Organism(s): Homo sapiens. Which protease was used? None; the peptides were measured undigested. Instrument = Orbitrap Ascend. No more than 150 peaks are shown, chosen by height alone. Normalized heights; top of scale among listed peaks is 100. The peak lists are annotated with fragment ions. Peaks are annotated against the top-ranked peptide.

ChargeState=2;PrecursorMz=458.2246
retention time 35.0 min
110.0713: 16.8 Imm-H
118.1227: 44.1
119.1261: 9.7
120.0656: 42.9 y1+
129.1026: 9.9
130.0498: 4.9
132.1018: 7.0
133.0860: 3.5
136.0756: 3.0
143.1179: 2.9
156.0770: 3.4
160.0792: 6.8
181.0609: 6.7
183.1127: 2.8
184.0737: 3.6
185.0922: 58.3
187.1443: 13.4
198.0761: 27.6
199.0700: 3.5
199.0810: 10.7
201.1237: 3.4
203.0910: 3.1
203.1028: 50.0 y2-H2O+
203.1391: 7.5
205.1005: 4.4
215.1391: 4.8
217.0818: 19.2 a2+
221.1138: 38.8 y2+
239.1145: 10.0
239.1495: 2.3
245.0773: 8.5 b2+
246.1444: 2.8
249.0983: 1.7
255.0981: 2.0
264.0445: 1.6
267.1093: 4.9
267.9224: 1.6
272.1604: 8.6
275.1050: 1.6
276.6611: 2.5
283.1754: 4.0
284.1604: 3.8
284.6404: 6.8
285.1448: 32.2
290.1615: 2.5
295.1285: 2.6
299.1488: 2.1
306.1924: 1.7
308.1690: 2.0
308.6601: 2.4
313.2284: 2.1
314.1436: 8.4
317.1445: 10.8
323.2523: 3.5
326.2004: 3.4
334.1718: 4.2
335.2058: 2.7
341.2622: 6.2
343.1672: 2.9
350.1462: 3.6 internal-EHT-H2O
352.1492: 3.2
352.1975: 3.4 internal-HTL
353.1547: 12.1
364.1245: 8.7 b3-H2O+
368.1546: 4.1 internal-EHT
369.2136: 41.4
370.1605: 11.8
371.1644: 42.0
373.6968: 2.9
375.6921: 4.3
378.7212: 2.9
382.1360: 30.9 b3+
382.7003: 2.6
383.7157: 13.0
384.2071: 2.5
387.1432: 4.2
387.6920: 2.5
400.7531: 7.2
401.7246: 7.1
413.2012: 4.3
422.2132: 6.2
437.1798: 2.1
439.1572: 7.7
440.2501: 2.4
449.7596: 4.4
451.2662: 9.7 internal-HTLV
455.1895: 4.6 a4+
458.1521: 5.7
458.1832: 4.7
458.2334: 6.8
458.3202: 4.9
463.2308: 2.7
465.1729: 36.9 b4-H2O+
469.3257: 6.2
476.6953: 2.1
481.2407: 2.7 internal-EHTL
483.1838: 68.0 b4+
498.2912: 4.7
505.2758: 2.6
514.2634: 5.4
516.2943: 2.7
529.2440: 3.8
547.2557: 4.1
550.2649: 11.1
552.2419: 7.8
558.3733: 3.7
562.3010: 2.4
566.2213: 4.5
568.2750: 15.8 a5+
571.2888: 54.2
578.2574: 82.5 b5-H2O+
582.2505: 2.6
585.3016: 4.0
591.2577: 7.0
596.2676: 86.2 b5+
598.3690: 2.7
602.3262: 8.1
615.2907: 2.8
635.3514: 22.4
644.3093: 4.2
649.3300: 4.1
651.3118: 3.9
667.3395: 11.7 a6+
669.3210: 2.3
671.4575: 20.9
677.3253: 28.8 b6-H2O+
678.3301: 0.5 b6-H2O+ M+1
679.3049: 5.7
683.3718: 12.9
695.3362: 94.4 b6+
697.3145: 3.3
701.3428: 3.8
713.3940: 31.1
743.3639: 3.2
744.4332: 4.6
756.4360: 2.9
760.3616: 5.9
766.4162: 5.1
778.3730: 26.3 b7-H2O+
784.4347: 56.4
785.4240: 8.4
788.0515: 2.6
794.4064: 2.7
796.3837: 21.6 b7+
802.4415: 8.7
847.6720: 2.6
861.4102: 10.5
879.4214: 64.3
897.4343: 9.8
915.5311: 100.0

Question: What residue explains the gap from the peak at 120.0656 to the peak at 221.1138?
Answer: The separation is 101.0482, consistent with threonine (T) at residue mass 101.0477.

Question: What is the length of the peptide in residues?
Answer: A total of 8 residues.

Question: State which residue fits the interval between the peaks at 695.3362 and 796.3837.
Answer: The residue mass of threonine (T) is 101.0477, which matches the gap of 101.0475.

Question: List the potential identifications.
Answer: DEHTLVTT [99%]
Probably co-isolated: MTDKAPPGV/2 at m/z 458.23, with 272.1604 = y3+; 369.2136 = y4+; 440.2501 = y5+; 547.2557 = b5+; 644.3093 = b6+; 683.3718 = y7+